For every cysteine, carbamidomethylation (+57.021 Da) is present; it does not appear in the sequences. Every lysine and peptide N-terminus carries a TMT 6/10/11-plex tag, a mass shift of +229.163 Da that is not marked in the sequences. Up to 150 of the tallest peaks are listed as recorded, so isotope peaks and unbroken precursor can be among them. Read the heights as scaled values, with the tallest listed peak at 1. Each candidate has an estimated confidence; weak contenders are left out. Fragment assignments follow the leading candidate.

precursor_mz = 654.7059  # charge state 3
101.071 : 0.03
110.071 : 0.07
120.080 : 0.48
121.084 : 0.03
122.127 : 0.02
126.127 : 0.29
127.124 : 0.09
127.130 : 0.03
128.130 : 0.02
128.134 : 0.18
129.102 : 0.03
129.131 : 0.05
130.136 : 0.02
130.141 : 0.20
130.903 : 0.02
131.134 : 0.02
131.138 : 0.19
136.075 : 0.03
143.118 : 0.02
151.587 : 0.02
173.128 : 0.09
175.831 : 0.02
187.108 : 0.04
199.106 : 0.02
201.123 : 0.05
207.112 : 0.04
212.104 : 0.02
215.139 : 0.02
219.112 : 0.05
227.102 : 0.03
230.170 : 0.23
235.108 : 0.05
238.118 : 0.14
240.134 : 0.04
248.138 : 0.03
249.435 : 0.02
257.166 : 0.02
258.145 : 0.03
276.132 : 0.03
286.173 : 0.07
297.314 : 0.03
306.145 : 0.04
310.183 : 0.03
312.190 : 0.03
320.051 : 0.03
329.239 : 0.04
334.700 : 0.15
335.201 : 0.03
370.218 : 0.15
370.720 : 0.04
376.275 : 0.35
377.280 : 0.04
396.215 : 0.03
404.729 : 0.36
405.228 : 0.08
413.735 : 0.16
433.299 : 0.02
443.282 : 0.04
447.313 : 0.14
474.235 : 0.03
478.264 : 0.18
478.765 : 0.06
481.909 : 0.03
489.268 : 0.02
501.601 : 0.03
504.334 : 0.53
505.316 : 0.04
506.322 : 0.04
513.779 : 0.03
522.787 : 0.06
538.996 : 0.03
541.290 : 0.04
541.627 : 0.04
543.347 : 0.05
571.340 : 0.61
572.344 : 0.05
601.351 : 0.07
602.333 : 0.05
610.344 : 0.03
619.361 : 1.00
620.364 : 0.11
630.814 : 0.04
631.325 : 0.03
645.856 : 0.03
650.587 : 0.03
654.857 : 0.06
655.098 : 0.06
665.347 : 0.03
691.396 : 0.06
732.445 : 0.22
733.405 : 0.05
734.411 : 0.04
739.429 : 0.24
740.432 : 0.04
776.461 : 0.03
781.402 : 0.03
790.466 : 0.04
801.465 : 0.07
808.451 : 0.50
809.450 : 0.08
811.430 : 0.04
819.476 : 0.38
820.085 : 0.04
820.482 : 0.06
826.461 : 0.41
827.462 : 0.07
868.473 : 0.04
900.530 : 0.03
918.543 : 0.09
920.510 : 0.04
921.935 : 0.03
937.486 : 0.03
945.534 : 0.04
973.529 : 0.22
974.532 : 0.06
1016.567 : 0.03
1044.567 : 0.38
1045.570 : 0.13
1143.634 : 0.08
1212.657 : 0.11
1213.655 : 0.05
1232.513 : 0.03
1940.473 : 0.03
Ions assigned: 376.275 y1; 447.313 y2; 504.334 y3; 619.361 y4; 310.183 y4 2+; 732.445 y5; 819.476 y6; 918.543 y7; 329.239 b1; 443.282 b2; 571.340 b3; 739.429 b5; 826.461 b6; 973.529 b7; 1044.567 b8; 1143.634 b9; 601.351 y4-H2O; 602.333 y4-NH3; 801.465 y6-H2O; 900.530 y7-H2O; 808.451 b6-H2O; 1212.657 b10-H2O; 543.347 a3; 945.534 a7; 1016.567 a8; 173.128 internal SL-CO; 187.108 internal VS; 201.123 internal SL; 207.112 internal SF-CO; 219.112 internal FA; 235.108 internal SF; 240.134 internal AVS-H2O; 258.145 internal AVS; 306.145 internal ASF; 474.235 internal PASFA; 101.071 imm(Q); 120.080 imm(F); 230.170 whole tag; 126.127 tag reporter; 127.124 tag reporter; 127.130 tag reporter; 128.130 tag reporter; 128.134 tag reporter; 129.131 tag reporter; 130.136 tag reporter; 130.141 tag reporter; 131.134 tag reporter; 131.138 tag reporter; 121.084 imm(F) isotope; 377.280 y1 isotope; 572.344 b3 isotope; 620.364 y4 isotope; 740.432 b5 isotope; 809.450 b6-H2O isotope; 820.482 y6 isotope; 827.462 b6 isotope; 974.532 b7 isotope; 1045.570 b8 isotope; 1213.655 b10-H2O isotope
Best hit: VNQPASFAVSLN[+0.9840]GAK (confidence 98%)
Modified residues: deamidation on N12; Matched intensity: 73%; Backbone bonds with an ion: 13 of 14; Organism: Felis catus

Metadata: The sample material stems from Felis catus. Peptides were generated by digestion with trypsin. Measurements were performed with Orbitrap Fusion Lumos as the instrument.